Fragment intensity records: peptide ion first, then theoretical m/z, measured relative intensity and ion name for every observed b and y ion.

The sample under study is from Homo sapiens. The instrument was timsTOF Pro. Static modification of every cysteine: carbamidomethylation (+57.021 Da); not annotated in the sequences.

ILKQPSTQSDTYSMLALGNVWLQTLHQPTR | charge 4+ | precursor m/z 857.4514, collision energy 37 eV
- 355.270; 3442 [b3]
- 373.219; 4099 [y3]
- 483.329; 3169 [b4]
- 492.280; 9999 [b9++]
- 600.317; 5244 [b11++]
- 638.337; 2458 [y5]
- 640.349; 4917 [y10++]
- 667.414; 3059 [b6]
- 725.365; 5302 [b13++]
- 746.905; 4372 [y12++]
- 751.421; 492 [y6]
- 775.415; 8031 [y13++]
- 790.885; 3278 [b14++]
- 831.957; 3442 [y14++]
- 867.476; 6830 [y15++]
- 882.945; 2788 [b16++]
- 896.520; 3935 [b8]
- 924.018; 6118 [y16++]
- 939.487; 4699 [b17++]
- 967.998; 2514 [b18++]
- 980.527; 1968 [y8]
- 983.552; 3225 [b9]
- 989.538; 2514 [y17++]
- 1033.054; 4426 [y18++]
- 1074.554; 1968 [b20++]
- 1093.611; 2458 [y9]
- 1222.623; 3879 [y21++]
- 1279.691; 1694 [y10]
- 1378.759; 3169 [y11]

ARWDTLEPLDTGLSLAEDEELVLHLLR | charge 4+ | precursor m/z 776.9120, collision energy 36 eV
- 288.203; 1972 [y2]
- 372.195; 3366 [b6++]
- 436.717; 2890 [b7++]
- 485.243; 3198 [b8++]
- 529.252; 2448 [b4]
- 538.346; 1972 [y4]
- 541.785; 2279 [b9++]
- 618.851; 2585 [y10++]
- 630.299; 3095 [b5]
- 649.822; 2959 [b11++]
- 651.430; 2517 [y5]
- 683.372; 2754 [y11++]
- 718.891; 3401 [y12++]
- 734.875; 2959 [b13++]
- 743.383; 2585 [b6]
- 750.498; 2142 [y6]
- 775.433; 4558 [y13++]
- 778.391; 2483 [b14++]
- 818.949; 5541 [y14++]
- 863.583; 442 [y7]
- 872.426; 9999 [b7]
- 875.491; 4218 [y15++]
- 904.002; 2313 [y16++]
- 969.479; 1972 [b8]
- 992.625; 3232 [y8]
- 1012.039; 3503 [y18++]
- 1068.581; 2041 [y19++]
- 1082.563; 1972 [b9]
- 1117.107; 2075 [y20++]
- 1121.668; 2688 [y9]
- 1197.590; 1871 [b10]
- 1298.638; 3945 [b11]
- 1355.659; 2142 [b12]
- 1436.774; 1462 [y12]

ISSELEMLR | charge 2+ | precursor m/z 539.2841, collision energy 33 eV
- 288.203; 9999 [y2]
- 530.282; 5361 [b5]
- 548.286; 6801 [y4]
- 661.370; 2719 [y5]
- 790.413; 3759 [y6]
- 877.445; 5361 [y7]
- 964.477; 2561 [y8]

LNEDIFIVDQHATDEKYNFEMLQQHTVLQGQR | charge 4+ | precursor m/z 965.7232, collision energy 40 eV
- 357.177; 9999 [b3]
- 472.204; 3332 [b4]
- 488.258; 6957 [y4]
- 585.288; 7680 [b5]
- 601.342; 6015 [y5]
- 700.410; 6376 [y6]
- 845.440; 4782 [b7]
- 870.907; 652 [b15++]
- 1059.536; 4638 [b9]

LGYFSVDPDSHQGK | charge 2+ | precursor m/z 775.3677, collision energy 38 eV
- 334.176; 4965 [b3]
- 481.245; 4160 [b4]
- 556.284; 6977 [y5]
- 768.363; 9999 [y7]
- 782.372; 6108 [b7]
- 883.390; 2080 [y8]
- 982.459; 6508 [y9]
- 1069.491; 2348 [y10]
- 1081.484; 2885 [b10]
- 1216.559; 4497 [y11]

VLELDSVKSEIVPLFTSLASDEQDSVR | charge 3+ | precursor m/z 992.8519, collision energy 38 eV
- 361.219; 3479 [y3]
- 476.246; 4926 [y4]
- 604.305; 1811 [y5]
- 654.307; 7900 [y12++]
- 656.872; 6738 [b12++]
- 705.398; 5722 [b13++]
- 733.348; 3984 [y6]
- 756.414; 2754 [b7]
- 832.910; 5580 [y15++]
- 835.474; 5942 [b15++]
- 848.374; 3623 [y7]
- 882.444; 3332 [y16++]
- 885.998; 7826 [b16++]
- 935.406; 3696 [y8]
- 938.986; 724 [y17++]
- 971.541; 2827 [b9]
- 1006.444; 9999 [y9]
- 1021.575; 8188 [b19++]
- 1100.583; 4204 [b10]
- 1111.071; 5146 [y20++]
- 1119.528; 797 [y10]
- 1160.605; 8407 [y21++]
- 1187.125; 5146 [b22++]
- 1206.560; 8769 [y11]
- 1213.667; 2174 [b11]
- 1307.607; 3984 [y12]
- 1312.736; 6450 [b12]

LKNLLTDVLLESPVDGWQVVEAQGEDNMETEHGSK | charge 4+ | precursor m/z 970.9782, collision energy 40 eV
- 356.229; 5283 [b3]
- 582.397; 1887 [b5]
- 658.315; 5942 [y6]
- 718.922; 9999 [b13++]
- 766.818; 9057 [y14++]
- 787.358; 8300 [y7]
- 798.472; 5375 [b7]
- 825.969; 1792 [b15++]
- 831.339; 6508 [y15++]
- 880.873; 5375 [y16++]
- 897.540; 7548 [b8]
- 918.399; 6039 [y8]
- 930.407; 7831 [y17++]
- 1010.624; 8398 [b9]
- 1087.476; 3867 [y19++]
- 1110.617; 5000 [b20++]
- 1115.987; 9340 [y20++]
- 1123.708; 3774 [b10]
- 1223.035; 5659 [y22++]
- 1271.561; 6884 [y23++]
- 1315.077; 9525 [y24++]
- 1379.599; 6039 [y25++]

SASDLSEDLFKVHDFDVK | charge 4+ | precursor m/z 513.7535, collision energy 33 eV
- 474.219; 7001 [b5]
- 494.267; 7865 [y8++]
- 567.801; 9999 [y9++]
- 681.856; 2800 [y11++]
- 760.362; 4799 [y6]
- 789.894; 4934 [y13++]
- 859.431; 4665 [y7]
- 987.526; 5600 [y8]

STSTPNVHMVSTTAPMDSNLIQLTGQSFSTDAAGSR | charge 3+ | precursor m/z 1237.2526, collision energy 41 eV
- 319.172; 8412 [y3]
- 390.210; 6664 [y4]
- 576.274; 7382 [y6]
- 677.321; 4919 [y7]
- 699.336; 9999 [y14++]
- 764.353; 5395 [y8]
- 911.422; 3650 [y9]
- 922.911; 6825 [b18++]
- 998.454; 714 [y10]
- 1036.475; 6269 [b20++]
- 1054.499; 6664 [b10]
- 1093.017; 5873 [b21++]
- 1157.046; 7065 [b22++]
- 1213.588; 3491 [b23++]
- 1356.652; 6586 [b26++]
- 1525.724; 5161 [y15]

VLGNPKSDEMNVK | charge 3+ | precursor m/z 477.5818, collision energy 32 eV
- 491.265; 9149 [y4]
- 524.261; 9784 [y9++]
- 593.282; 9574 [b11++]
- 620.307; 5532 [y5]
- 666.335; 8510 [y12++]
- 735.334; 5107 [y6]
- 822.366; 9999 [y7]
- 950.461; 9149 [y8]
- 1047.514; 5214 [y9]
- 1071.514; 958 [b10]
- 1161.557; 5532 [y10]